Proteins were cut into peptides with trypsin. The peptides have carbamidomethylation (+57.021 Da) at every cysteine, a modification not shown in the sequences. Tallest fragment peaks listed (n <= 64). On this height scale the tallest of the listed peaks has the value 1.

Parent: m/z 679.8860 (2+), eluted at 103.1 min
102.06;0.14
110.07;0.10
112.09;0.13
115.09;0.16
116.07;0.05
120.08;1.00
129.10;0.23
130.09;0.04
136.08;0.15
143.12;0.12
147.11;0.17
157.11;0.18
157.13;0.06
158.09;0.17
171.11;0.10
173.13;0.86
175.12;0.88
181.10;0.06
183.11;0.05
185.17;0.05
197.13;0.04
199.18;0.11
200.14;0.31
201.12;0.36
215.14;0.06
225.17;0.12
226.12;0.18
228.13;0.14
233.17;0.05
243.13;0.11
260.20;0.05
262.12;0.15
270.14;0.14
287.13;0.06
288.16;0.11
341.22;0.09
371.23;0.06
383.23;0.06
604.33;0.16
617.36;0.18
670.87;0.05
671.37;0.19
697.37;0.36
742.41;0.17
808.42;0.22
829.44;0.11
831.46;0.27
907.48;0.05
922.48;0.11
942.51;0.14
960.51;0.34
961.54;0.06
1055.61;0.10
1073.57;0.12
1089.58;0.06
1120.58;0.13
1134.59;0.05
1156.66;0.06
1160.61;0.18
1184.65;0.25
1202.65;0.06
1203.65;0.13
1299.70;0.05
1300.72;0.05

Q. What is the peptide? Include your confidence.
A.
  RLETLESILER (confidence 0.99)

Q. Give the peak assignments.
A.
- imm(E), 102.06
- imm(R-NH3), 112.09
- y1-H2O+, 157.11
- y1-NH3+, 158.09
- y1+, 175.12
- y2-NH3+, 287.13
- a3+, 371.23
- y5+, 617.36
- prec-H2O++, 670.87
- prec-NH3++, 671.37
- b6+, 742.41
- b7+, 829.44
- b8+, 942.51
- b9+, 1055.61
- y9+, 1089.58
- a10+, 1156.66
- b10+, 1184.65
- y10+, 1202.65
Probably mixed in: SLSLENLSEQIK, charge 2, m/z 680.87; its peaks: y1+ 147.11, b2+ 201.12, y2+ 260.20, b3+ 288.16, y5+ 604.33, y7+ 831.46, y10+ 1160.61